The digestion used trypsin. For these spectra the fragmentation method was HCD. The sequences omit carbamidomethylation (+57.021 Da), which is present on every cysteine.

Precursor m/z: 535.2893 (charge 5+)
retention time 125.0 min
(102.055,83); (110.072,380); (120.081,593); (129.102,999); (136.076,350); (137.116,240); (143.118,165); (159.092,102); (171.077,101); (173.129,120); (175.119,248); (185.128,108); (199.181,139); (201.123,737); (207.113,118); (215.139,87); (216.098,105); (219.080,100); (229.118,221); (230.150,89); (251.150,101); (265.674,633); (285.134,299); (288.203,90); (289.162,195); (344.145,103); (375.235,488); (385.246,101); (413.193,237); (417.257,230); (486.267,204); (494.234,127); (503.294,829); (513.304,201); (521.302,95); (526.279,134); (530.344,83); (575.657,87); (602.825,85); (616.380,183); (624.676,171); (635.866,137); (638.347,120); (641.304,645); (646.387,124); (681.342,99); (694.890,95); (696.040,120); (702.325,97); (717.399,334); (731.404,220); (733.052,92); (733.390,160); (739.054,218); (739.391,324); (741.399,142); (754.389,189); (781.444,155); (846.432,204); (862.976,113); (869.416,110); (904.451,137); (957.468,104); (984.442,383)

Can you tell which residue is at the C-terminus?
It is arginine (R).

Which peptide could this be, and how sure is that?
1. TKDIEDVFYKYGAIRDIDLKNR | 0.99

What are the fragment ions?
175.119 y(1), 289.162 y(2), 417.257 y(3), 530.344 y(4), 265.674 y(4) 2+, 635.866 y(11) 2+, 717.399 y(12) 2+, 781.444 y(13) 2+, 521.302 y(13) 3+, 862.976 y(14) 2+, 575.657 y(14) 3+, 624.676 y(15) 3+, 696.040 y(17) 3+, 739.054 y(18) 3+, 230.150 b(2), 702.325 b(6), 344.145 internal EDV, 102.055 imm E, 120.081 imm F, 136.076 imm Y, 739.391 y(18) 3+ iso1

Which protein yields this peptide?
Serine/arginine-rich splicing factor 1 (SRSF1, Q07955), residues 29 to 50.

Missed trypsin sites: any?
Cleavage did not occur after K2, K10, R15 and K20; the total is 4.